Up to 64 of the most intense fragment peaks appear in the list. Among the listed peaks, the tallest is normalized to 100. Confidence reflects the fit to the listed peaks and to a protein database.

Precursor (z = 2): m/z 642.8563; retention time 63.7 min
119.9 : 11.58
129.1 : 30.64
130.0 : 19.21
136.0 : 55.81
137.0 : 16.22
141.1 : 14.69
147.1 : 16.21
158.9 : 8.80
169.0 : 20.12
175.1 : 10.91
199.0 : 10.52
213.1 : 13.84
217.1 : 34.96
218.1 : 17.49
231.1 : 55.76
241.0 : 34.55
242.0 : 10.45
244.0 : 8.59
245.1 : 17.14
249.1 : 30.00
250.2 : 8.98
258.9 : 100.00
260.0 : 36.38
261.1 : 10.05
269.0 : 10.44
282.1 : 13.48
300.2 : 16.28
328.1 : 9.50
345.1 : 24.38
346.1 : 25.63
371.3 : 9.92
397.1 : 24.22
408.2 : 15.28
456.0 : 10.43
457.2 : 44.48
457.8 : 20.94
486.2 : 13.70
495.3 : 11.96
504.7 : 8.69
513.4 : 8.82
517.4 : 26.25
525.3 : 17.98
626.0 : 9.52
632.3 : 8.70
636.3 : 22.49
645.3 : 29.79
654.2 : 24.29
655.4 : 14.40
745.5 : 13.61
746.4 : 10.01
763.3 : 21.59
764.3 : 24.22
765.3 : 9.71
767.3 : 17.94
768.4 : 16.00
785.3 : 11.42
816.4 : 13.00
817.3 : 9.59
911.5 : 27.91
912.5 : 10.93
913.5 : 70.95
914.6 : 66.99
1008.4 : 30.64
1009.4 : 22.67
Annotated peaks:
y(1)	147.1
y(4)	517.4
y(5)	632.3
y(6)	745.5
y(7)	816.4
y(8)	913.5
y(8)++	457.2
b(2)	258.9
y(1)-H2O	129.1
b(2)-H2O	241.0
a(2)	231.1
Top hit: EEIPALDKELK, near certain, 99%
Modifications: none
Calculated mass: 1283.6973 Da
Mass error: +0.6 ppm
Matched intensity: 30%
Bond coverage: 7 of 10
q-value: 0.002
Protein: Maltose/maltodextrin-binding periplasmic protein (malE, P0AEX9)
Protein positions: 156-166
Protein's organism: Escherichia coli
Residues the ladder does not order: K8-L10

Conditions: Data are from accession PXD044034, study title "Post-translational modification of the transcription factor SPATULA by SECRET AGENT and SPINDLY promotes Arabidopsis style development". The sample comes from Arabidopsis thaliana. The sample: material: inflorescence. Digestion enzyme: trypsin. Note that the data were acquired on Orbitrap Fusion with HCD fragmentation. Low-resolution MS/MS; allow 0.5 m/z on fragment masses.